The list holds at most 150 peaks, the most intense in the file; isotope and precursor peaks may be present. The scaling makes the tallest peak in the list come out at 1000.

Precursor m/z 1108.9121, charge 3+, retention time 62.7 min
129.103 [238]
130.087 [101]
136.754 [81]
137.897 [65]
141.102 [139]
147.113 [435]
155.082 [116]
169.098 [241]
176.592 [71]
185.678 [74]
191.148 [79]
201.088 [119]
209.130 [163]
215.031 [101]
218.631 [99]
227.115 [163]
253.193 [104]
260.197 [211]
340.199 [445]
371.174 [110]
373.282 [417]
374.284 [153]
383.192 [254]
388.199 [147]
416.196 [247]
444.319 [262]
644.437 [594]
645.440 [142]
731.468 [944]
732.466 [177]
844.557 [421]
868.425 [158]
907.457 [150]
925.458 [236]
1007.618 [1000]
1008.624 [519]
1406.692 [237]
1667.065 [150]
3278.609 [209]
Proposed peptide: LGGGMPGLGQGPPTDAPAVDTAEQVYISSLALLK picked at isotope +1
How sure: 90%
Elemental formula: C147H239N37O48S
Intensity explained: 76%
Backbone bonds with an ion: 10 of 33
Protein match: 26S proteasome non-ATPase regulatory subunit 14 (PSMD14, O00487)
Residues: 7-40
Taxon: Homo sapiens
Residues the ladder does not order: L1-M5, P6-G11, P12-V25, S29-L30
Fragment ions: 129.10 -> y1-H2O, 130.09 -> y1-NH3, 141.10 -> internal-AP-CO, 147.11 -> y1, 155.08 -> internal-PG, 169.10 -> internal-AP, 201.09 -> internal-AE, 260.20 -> y2, 373.28 -> y3, 374.28 -> y3 13C, 383.19 -> internal-PAVD, 388.20 -> a5, 416.20 -> b5, 444.32 -> y4, 644.44 -> y6, 645.44 -> y6 13C, 731.47 -> y7, 732.47 -> y7 13C, 844.56 -> y8, 907.46 -> b11-H2O, 925.46 -> b11, 1007.62 -> y9, 1008.62 -> y9 13C

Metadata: Sample origin: Homo sapiens. The digestion used trypsin. Fragmentation was done with HCD.